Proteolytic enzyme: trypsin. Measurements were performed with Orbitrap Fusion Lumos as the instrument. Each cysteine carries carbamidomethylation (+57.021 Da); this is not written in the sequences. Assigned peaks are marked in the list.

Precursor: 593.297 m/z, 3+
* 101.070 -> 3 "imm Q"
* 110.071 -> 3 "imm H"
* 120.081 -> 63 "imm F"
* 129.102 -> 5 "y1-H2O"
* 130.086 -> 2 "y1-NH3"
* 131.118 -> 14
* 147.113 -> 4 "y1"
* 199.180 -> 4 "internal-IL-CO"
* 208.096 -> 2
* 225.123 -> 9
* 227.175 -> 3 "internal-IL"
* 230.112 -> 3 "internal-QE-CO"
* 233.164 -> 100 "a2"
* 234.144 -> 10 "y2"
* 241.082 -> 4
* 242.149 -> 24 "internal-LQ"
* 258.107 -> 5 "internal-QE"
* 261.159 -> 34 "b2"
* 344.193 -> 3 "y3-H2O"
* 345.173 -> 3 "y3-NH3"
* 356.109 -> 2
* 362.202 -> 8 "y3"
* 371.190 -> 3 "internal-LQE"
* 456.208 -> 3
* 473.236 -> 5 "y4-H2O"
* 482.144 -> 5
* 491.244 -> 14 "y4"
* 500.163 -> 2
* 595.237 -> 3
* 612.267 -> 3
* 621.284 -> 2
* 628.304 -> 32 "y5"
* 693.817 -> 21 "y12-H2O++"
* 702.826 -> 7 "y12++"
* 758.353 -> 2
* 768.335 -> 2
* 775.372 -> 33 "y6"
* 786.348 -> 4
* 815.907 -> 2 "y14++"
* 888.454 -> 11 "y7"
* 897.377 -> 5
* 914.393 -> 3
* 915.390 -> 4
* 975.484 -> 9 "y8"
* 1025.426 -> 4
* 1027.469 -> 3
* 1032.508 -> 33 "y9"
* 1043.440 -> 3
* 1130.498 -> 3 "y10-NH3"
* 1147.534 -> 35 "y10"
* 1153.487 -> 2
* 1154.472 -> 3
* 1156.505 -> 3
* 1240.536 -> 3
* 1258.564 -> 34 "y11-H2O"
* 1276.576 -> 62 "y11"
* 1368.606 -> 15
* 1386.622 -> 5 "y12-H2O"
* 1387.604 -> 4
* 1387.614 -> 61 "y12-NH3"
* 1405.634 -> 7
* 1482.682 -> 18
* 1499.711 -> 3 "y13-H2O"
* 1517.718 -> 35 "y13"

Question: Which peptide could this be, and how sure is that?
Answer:
  FILQEDGSLFHEQSK, probability 0.99

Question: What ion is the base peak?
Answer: The ion a2 gives the peak at m/z 233.164; it corresponds to the first 2 residues (FI), charge 1+, minus CO.

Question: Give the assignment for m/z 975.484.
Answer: You are looking at y8 at m/z 975.484, which corresponds to the last 8 residues (SLFHEQSK), charge 1+.

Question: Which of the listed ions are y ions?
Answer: y1, y2, y3, y4, y5, y6, y7, y8, y9, y10, y11, y12, y13 and y14.